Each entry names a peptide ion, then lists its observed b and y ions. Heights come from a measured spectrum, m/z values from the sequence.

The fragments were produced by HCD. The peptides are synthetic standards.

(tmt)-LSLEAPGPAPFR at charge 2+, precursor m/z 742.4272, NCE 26
175.12 19 y1
343.25 78 b1
419.24 15 y3
430.29 22 b2
543.37 26 b3
587.33 6 y5
672.41 100 b4
741.40 74 y7
812.44 98 y8
897.52 13 b7
941.48 27 y9
1054.57 18 y10
1065.61 40 b9
1141.60 67 y11
1309.74 9 b11

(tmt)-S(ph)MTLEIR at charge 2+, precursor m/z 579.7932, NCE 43
175.12 94 y1
288.20 100 y2
397.17 7 b1
417.25 6 y3
631.38 8 y5
762.42 5 y6
871.38 2 b5

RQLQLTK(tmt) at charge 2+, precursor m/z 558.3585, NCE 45
285.17 21 b2
376.28 100 y1
398.25 15 b3
477.32 47 y2
526.31 14 b4
590.41 30 y3
718.47 21 y4
740.44 16 b6
831.55 16 y5

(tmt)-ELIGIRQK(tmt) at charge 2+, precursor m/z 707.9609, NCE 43
359.21 100 b1
376.28 19 y1
472.30 60 b2
504.33 14 y2
585.38 26 b3
642.40 38 b4
755.49 8 b5
830.54 4 y5
911.59 5 b6
943.62 2 y6
1056.71 4 y7

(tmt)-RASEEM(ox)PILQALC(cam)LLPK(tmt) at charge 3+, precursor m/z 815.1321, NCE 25
237.17 3 y2++
293.71 2 y3++
376.28 5 y1
401.72 1 b5++
430.27 2 y5++
473.33 100 y2
475.23 2 b6++
486.81 1 y6++
580.30 8 b8++
586.41 22 y3
636.84 10 b9++
699.50 13 y4
700.87 15 b10++
736.39 26 b11++
747.97 2 y11++
792.93 30 b12++
802.43 1 b5
859.53 23 y5
872.95 24 b13++
929.49 34 b14++
949.46 3 b6
972.61 9 y6
986.03 60 b15++
1043.65 6 y7
1159.60 2 b8
1171.71 3 y8
1272.68 2 b9
1284.79 2 y9
1400.74 1 b10
1471.78 2 b11
1584.86 2 b12

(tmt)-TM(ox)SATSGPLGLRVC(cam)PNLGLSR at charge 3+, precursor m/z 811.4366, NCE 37
175.12 100 y1
262.15 18 y2
331.22 51 b1
375.24 4 y3
432.26 14 y4
478.25 7 b2
545.34 15 y5
565.29 8 b3
636.32 11 b4
642.86 7 y11++
659.38 4 y6
671.37 11 y12++
709.39 11 b12++
737.37 7 b5
756.44 62 y7
776.44 26 y14++
804.95 32 y15++
824.40 8 b6
838.94 8 b14++
848.47 34 y16++
881.42 25 b7
898.99 15 y17++
916.47 44 y8
934.51 36 y18++
944.48 15 b16++
978.03 40 y19++
1015.54 42 y9
1029.54 16 b18++
1051.55 8 y20++
1086.08 8 b19++
1091.56 7 b9
1129.60 8 b20++

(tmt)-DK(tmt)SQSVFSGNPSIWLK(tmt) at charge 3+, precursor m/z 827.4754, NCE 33
338.22 3 y3++
345.20 12 b1
351.73 3 b2++
376.28 85 y1
395.25 4 b3++
459.28 19 b4++
486.81 10 y6++
489.36 66 y2
502.79 60 b5++
543.83 6 y7++
552.33 62 b6++
625.86 49 b7++
669.38 30 b8++
675.44 100 y3
689.39 6 y10++
697.89 28 b9++
702.46 3 b2
754.91 100 b10++
788.52 23 y4
803.44 4 b11++
846.47 2 y13++
846.95 17 b12++
875.56 18 y5
889.99 2 y14++
903.49 6 b13++
917.55 6 b4
972.61 40 y6
996.53 2 b14++
1004.58 8 b5
1053.08 1 b15++
1068.61 2 y15++
1086.65 4 y7
1103.65 8 b6
1143.67 5 y8
1230.70 5 y9
1250.71 5 b7
1337.75 3 b8
1377.77 4 y10
1394.77 3 b9
1508.81 10 b10